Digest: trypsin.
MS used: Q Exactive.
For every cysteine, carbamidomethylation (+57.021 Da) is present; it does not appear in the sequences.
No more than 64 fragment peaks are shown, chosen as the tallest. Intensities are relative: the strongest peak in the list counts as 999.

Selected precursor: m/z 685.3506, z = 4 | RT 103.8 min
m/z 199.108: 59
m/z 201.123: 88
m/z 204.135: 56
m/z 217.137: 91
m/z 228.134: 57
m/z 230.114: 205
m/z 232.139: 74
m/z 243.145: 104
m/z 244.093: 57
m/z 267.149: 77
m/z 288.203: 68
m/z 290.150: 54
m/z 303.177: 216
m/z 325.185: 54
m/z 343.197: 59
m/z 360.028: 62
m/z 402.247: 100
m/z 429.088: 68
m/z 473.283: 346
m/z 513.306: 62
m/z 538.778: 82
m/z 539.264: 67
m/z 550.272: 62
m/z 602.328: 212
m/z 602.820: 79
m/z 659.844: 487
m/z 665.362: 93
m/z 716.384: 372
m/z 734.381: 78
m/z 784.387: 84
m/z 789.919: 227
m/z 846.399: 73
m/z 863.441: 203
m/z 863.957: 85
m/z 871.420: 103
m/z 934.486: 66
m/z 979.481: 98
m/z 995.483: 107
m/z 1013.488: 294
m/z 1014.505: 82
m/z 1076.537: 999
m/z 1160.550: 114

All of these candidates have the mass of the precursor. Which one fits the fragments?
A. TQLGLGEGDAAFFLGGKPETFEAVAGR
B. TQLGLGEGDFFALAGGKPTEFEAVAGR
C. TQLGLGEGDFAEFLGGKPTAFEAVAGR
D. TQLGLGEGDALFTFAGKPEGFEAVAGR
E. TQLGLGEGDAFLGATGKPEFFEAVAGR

A
Matching b and y ions: 21 for A, 16 for B, 11 for C, 11 for D and 11 for E.

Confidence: almost certain
Fragment assignments:
ion	m/z
int(GLG)	228.13
b2+	230.11
y2+	232.14
int(GGK)	243.15
int(GEG)	244.09
int(AAF)	290.15
y3+	303.18
b3-H2O+	325.19
b3+	343.20
y4+	402.25
y5+	473.28
b5+	513.31
y10++	538.78
y6+	602.33
y11++	602.82
y13++	659.84
y14++	716.38
y15++	789.92
y16++	863.44
b9+	871.42
y18++	934.49
y9+	979.48
b20++	995.48
b11+	1013.49
y10+	1076.54
b12+	1160.55